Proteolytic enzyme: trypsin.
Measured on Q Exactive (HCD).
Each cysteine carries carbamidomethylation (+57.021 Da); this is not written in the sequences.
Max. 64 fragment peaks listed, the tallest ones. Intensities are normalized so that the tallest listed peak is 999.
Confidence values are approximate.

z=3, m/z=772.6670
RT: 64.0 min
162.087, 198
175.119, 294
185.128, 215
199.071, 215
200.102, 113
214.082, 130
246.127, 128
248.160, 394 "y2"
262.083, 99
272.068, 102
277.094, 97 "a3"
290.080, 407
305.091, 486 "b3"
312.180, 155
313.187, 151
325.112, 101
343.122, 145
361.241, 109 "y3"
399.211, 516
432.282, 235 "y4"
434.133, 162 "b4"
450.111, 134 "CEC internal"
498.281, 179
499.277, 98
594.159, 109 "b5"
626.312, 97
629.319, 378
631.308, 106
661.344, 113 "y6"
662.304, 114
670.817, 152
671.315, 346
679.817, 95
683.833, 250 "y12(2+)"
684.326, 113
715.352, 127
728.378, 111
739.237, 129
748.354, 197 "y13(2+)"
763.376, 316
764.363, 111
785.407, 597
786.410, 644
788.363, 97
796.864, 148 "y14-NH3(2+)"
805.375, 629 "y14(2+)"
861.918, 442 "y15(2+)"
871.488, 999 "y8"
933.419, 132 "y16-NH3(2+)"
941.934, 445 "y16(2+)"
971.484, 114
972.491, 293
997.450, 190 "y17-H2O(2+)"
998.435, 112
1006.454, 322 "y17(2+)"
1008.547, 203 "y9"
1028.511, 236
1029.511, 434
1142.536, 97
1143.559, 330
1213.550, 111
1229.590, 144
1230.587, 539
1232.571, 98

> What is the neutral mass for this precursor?
2314.979 Da, the result of (m/z minus 1.00728) times 3.

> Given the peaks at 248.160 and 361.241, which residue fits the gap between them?
That is a gap of 113.081, so it matches leucine or isoleucine (L/I) (residue mass 113.084).

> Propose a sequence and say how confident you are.
* SGCECLNEDNEHPLNDALTK: confident

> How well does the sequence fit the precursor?
Since the calculated m/z is 772.6671, the error works out to -0.1 ppm.